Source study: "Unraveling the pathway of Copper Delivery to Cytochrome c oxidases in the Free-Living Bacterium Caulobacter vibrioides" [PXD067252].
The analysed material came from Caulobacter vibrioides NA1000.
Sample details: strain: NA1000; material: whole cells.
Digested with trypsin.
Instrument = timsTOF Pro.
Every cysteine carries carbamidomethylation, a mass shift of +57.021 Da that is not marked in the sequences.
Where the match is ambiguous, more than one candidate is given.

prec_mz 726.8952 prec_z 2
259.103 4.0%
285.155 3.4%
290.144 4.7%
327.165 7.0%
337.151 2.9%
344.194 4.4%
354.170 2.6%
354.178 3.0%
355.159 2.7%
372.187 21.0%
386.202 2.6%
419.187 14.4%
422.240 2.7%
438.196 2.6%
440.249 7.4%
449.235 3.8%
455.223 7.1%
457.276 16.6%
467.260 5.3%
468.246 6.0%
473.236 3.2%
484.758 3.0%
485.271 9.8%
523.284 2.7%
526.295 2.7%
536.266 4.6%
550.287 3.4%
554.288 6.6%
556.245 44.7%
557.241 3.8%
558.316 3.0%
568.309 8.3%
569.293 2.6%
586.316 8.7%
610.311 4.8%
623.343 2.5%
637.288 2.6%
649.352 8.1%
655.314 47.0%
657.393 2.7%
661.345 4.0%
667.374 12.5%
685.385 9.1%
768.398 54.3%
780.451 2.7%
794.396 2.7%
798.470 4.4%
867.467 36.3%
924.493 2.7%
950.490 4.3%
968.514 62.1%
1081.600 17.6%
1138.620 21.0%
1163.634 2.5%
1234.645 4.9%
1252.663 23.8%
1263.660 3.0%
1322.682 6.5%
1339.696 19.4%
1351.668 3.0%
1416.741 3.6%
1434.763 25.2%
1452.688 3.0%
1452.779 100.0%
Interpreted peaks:
precursor 1452.779
y8 968.514
y6 768.398
y5 655.314
y4 556.245
y7 867.467
y11 1252.663
b4 372.187
y10 1138.620
y12 1339.696
y9 1081.600
a5 457.276
y3 419.187
b7-H2O 667.374
b5 485.271
b7 685.385
b6 586.316
b6-H2O 568.309
b5-NH3 468.246
b5-H2O 467.260
y11-H2O 1234.645
y2 290.144
a4 344.194
b8 798.470
int(SNG) 259.103
y12-H2O 2+ 661.345
int(NGL) 285.155
y8 2+ 484.758
b4-H2O 354.178
a7 657.393
b4-NH3 355.159
int(NGLT) 386.202
b6-NH3 569.293
b11 1163.634
Interpretation: LSNGLTVIVHEDR, secure, 99%
Mods: none | Molecular formula: C62H105N19O21 | Theoretical neutral mass: 1451.7732 Da | Mass error: +1.8 ppm | Share of listed intensity explained: 81% | Bonds covered: 11 of 12 | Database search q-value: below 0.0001 | Protein: M16 family peptidase (CCNA_02661, A0A0H3CB39) | Taxon: Caulobacter vibrioides | Residues the ladder does not order: D12-R13